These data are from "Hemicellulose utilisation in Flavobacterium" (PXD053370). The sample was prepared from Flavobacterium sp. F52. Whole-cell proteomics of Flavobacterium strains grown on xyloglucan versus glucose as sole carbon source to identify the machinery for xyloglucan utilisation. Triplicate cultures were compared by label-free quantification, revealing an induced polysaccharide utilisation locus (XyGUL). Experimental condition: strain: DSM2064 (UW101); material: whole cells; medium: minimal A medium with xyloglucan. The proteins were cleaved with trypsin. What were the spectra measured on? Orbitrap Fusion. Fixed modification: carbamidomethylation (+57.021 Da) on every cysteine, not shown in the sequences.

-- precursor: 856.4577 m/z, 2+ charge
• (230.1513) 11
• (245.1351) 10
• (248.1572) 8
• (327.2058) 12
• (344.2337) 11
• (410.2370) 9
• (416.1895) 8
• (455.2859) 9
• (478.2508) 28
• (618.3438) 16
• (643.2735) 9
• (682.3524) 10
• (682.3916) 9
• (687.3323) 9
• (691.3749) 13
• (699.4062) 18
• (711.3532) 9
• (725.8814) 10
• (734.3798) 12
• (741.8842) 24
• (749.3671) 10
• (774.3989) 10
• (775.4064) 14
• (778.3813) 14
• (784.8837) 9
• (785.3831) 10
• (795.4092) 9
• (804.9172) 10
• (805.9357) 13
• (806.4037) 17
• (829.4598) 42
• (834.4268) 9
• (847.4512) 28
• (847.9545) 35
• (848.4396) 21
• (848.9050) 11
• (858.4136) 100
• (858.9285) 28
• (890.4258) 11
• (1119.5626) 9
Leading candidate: TKLGQYTDTIIETTK (strong)
Mods: none
Elemental formula: C75H126N18O27
Cleavages seen: 6 of 14
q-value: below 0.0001
Order not shown by the fragments: L3-Y6, T7-I11, T14-K15
Annotated peaks: b2 (230.1513); y2 (248.1572); y4 (478.2508); b12++ (682.3524); b6 (691.3749); y13++ (741.8842); b14-H2O++ (774.3989); b7-NH3 (775.4064); y14++ (805.9357); parent-H2O++ (847.4512); parent-NH3++ (847.9545); b8-NH3 (890.4258)